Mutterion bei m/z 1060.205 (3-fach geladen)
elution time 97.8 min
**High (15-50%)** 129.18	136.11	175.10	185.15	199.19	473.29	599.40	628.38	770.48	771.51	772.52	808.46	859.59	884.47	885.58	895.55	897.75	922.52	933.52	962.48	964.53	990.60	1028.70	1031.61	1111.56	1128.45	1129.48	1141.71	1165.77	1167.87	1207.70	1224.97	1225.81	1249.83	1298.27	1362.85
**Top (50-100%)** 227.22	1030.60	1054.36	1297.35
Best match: LLLDMGSDINAQIETNRNTALTLACFQGR
Confidence: 0.90
Other candidates: none
Mods: none; Formula: C134H224N40O45S2; Calculated monoisotopic mass: 3177.5911 Da; Matched intensity: 31%; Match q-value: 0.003; Precursor neutral mass: 3177.593 Da; Order taken from the database: L3-D4, G6-S7, N10-I13, E14-L21, T22-L23, A24-G28
What each peak is: 175.10 (y1), 895.55 (y8), 897.75 (y16^2+), 1111.56 (y20^2+), 1167.87 (y21^2+), 1224.97 (y22^2+), 1297.35 (y24^2+), 1362.85 (y25^2+), 227.22 (b2), 1249.83 (b23^2+), 199.19 (a2)

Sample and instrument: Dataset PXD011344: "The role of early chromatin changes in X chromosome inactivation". Sample: Mus musculus. Protease used: trypsin. Fragmentation by HCD; spectra measured on Orbitrap Fusion. Expect fragment mass errors of up to 0.5 m/z.